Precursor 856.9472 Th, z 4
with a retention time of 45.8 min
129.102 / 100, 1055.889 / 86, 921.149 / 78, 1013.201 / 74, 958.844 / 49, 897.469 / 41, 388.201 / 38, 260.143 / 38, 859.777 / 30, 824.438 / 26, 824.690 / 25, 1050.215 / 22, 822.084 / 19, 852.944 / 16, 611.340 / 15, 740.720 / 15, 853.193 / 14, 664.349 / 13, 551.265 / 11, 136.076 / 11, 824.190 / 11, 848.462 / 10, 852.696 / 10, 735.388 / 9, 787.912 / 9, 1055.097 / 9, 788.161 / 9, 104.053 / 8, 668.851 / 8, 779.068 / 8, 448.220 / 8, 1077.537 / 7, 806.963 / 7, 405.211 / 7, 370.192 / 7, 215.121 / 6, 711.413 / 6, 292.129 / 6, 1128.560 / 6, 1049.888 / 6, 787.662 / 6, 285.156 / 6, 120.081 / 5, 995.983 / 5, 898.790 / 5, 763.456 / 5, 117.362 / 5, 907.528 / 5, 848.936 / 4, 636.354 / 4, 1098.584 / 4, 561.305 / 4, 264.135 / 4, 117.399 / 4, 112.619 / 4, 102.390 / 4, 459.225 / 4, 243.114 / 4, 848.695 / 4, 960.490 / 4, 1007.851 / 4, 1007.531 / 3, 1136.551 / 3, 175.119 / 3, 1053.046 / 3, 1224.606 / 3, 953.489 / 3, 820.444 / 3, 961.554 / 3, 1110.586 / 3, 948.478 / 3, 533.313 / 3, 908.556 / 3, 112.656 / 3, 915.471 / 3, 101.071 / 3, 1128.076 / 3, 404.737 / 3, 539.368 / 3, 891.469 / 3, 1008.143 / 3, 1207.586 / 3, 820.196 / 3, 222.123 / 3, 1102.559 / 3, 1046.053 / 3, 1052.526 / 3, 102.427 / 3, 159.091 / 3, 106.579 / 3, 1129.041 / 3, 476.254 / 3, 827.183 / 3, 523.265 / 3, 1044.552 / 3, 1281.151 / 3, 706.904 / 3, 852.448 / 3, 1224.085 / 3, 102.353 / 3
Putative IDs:
  MKQYLALLEDVLSNGAGREDRTGTGTIGVFGR | probable
Mods: none; Theoretical neutral mass: 3423.7569 Da; Precursor error: +0.8 ppm; Intensity explained: 67%; From protein: Thymidylate synthase (thyA, B2UP71); Observed mass: 3423.760 Da; Residues whose order the peaks leave open: V11-E19, R21-G31
Identified fragments:
175.119	y1
611.340	y12++
668.851	y13++
1110.586	y22++
740.720	y22+++
779.068	y23+++
822.084	y24+++
859.777	y25+++
897.469	y26+++
921.149	y27+++
958.844	y28+++
1013.201	y29+++
1055.889	y30+++
1098.584	y31+++
824.190	y31++++
260.143	b2
388.201	b3
551.265	b4
664.349	b5
735.388	b6
848.462	b7
961.554	b8
1102.559	b20++
995.983	y20-NH3++
1052.526	y21-NH3++
1224.085	y24-NH3++
243.114	b2-NH3
370.192	b3-H2O
636.354	a5
852.448	precursor-H2O++++
852.696	precursor-NH3++++
264.135	QY-CO internal
292.129	QY internal
476.254	QYLA internal
533.313	KQYL internal
101.071	imm. Q
104.053	imm. M
120.081	imm. F
136.076	imm. Y
824.438	y31++++ iso1
824.690	y31++++ iso2
852.944	precursor-NH3++++ iso1
853.193	precursor-NH3++++ iso2

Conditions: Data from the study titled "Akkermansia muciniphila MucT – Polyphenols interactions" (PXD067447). Sample from Akkermansia muciniphila ATCC BAA-835. Enzymatic digestion was performed using trypsin. The fragmentation method was HCD, and the measurements were made on Orbitrap Exploris 480.